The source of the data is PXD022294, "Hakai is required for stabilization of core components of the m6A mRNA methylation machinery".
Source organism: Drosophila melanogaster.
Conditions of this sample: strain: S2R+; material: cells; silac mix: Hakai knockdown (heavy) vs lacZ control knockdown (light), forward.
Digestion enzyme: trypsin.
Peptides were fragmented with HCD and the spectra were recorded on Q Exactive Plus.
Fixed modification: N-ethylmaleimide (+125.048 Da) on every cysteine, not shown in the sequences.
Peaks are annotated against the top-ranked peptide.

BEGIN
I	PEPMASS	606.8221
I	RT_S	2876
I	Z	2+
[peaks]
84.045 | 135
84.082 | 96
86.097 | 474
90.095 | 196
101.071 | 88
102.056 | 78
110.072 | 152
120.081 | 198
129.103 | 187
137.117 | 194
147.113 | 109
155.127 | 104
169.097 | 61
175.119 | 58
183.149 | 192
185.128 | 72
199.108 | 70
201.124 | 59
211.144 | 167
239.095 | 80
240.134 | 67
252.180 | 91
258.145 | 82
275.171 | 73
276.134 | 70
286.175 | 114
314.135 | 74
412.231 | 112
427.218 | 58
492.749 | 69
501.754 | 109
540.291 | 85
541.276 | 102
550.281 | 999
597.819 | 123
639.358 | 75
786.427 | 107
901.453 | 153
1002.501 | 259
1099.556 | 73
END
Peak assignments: 147.113 -> y1; 275.171 -> y2; 412.231 -> y3; 540.291 -> y4; 639.358 -> y5; 786.427 -> y6; 901.453 -> y7; 1002.501 -> y8; 501.754 -> y8++; 1099.556 -> y9; 550.281 -> y9++; 211.144 -> b2; 427.218 -> b4; 129.103 -> y1-H2O; 258.145 -> y2-NH3; 492.749 -> y8-H2O++; 541.276 -> y9-H2O++; 183.149 -> a2; 597.819 -> p-H2O++; 199.108 -> int(PT); 314.135 -> int(PTD); 84.045 -> imm(Q-NH3); 84.082 -> imm(K-NH3); 86.097 -> imm(L/I); 101.071 -> imm(Q); 110.072 -> imm(H); 120.081 -> imm(F)
Leading candidate: LPTDFVQHQK [99%]
Formula: C55H85N15O16 | Calculated monoisotopic mass: 1211.6299 Da | Bonds covered: 9 of 9 | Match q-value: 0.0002 | Taxon: Drosophila melanogaster | Order not shown by the fragments: none